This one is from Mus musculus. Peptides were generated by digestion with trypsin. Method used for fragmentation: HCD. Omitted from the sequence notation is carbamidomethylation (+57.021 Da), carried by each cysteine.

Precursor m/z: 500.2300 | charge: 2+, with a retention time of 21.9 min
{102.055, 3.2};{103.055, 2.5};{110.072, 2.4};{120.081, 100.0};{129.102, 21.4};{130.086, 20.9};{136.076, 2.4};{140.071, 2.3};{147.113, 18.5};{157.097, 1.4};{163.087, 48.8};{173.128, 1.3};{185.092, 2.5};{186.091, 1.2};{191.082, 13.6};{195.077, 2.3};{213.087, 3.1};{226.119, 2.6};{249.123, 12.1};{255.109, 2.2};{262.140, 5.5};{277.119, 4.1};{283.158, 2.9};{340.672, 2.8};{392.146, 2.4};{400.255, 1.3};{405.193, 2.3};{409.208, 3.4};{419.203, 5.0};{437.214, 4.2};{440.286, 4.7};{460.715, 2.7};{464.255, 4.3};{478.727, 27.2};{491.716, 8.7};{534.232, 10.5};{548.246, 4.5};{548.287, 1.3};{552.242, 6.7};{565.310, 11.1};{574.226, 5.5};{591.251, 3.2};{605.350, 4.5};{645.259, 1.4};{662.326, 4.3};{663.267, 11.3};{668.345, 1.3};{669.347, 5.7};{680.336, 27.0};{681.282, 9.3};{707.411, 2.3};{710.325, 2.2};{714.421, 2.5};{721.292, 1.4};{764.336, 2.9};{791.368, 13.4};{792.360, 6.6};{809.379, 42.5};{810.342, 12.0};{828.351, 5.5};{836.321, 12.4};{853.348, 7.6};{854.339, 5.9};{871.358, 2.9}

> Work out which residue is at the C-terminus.
Lysine, K.

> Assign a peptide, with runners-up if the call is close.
{"[+43.0058]-FEDRFDK": "90%"}

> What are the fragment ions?
y1 147.113, y2 262.140, y3 409.208, y4 565.310, y4++ 283.158, y5 680.336, y5++ 340.672, y6 809.379, y6++ 405.193, b1 191.082, b4 591.251, b6 853.348, y1-H2O 129.102, y1-NH3 130.086, y4-NH3 548.287, y5-H2O 662.326, y6-H2O 791.368, y6-NH3 792.360, b4-NH3 574.226, b5-NH3 721.292, b6-NH3 836.321, a1 163.087, precursor-NH3++ 491.716, int(DRF) 419.203, int(DRFD) 534.232, int(EDRF) 548.246, imm E 102.055, imm F 120.081

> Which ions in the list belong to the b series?
b1, b4 and b6.

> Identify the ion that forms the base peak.
The ion imm F gives the peak at m/z 120.081; it corresponds to the immonium ion of phenylalanine.

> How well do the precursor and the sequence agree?
The theoretical m/z is 500.2302, which gives an error of -0.3 ppm.